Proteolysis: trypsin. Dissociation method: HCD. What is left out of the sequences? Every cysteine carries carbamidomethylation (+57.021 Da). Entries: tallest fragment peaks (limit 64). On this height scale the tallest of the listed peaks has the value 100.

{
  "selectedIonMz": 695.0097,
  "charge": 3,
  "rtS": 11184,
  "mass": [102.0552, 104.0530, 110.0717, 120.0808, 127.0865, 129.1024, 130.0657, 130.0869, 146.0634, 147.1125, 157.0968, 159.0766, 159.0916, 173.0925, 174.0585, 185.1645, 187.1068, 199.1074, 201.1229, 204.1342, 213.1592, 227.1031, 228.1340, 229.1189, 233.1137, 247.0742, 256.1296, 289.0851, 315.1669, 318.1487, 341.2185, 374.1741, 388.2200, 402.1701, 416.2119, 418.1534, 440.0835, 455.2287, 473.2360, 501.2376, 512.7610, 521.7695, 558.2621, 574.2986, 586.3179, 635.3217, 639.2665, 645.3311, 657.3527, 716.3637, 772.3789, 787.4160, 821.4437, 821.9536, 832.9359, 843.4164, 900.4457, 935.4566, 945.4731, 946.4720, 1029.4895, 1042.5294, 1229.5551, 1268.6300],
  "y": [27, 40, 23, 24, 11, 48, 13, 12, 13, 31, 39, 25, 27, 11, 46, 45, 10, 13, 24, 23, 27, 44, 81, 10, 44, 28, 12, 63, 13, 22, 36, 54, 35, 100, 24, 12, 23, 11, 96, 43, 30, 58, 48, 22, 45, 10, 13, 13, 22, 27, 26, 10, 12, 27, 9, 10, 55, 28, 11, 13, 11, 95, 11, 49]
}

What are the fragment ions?
147.1125: y1; 388.2200: y4; 574.2986: y5; 645.3311: y6; 716.3637: y7; 787.4160: y8; 945.4731: y10; 473.2360: y10++; 1042.5294: y11; 521.7695: y11++; 1268.6300: y13; 174.0585: b1; 289.0851: b2; 402.1701: b3; 501.2376: b4; 558.2621: b5; 129.1024: y1-H2O; 130.0869: y1-NH3; 157.0968: y3-H2O++; 512.7610: y11-H2O++; 946.4720: y20-H2O++; 146.0634: a1; 374.1741: a3; 159.0766: AS internal; 173.0925: TA internal; 185.1645: LV-CO internal; 199.1074: PE-CO internal; 201.1229: DL-CO internal; 213.1592: LV internal; 227.1031: PE internal; 228.1340: GVA internal; 229.1189: DL internal; 256.1296: ASP internal; 315.1669: GVAS internal; 102.0552: immonium E; 104.0530: immonium M; 159.0916: immonium W

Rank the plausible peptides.
[Acetyl]-MDLVGVASPEPGTAAAWGPSK
Confidence: near certain, 99%